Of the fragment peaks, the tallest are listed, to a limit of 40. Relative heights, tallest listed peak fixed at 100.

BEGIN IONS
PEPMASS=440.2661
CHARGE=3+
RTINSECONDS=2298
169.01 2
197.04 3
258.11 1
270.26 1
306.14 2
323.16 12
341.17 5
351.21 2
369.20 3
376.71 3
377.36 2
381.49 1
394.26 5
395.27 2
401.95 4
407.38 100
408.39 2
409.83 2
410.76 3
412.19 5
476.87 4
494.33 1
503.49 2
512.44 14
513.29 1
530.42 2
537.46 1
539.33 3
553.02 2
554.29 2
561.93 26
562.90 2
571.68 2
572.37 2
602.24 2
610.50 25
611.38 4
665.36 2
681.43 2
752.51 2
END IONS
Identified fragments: y13(3+) = 407.38; y12(2+) = 561.93; y6 or y13(2+) = 610.50; y11(2+) = 512.44; y7(2+) = 341.17; y10(2+) = 476.87; y5 = 539.33; b2 = 197.04; y8(2+) = 376.71; y7 = 681.43; y8 = 752.51
Candidates:
1. VPVATVAAAHAALK (0.99)
Chemical formula: C60H103N17O16
Theoretical neutral mass: 1317.7769 Da
Matched intensity: 71%
Bond coverage: 7 of 13
Measured neutral mass: 1317.776 Da
Stretches of unproven order: T5-V6, H10-K14

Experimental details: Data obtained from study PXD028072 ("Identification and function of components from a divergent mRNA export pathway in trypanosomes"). The sample derives from Trypanosoma cruzi Dm28c. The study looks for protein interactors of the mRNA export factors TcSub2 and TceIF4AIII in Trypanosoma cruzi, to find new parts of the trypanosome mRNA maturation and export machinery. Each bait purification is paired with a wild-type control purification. Sample details: strain: Dm28c; genotype: wild type. The digest was prepared with trypsin. Which instrument? LTQ Orbitrap XL ETD. Fragment tolerance: 0.5 m/z.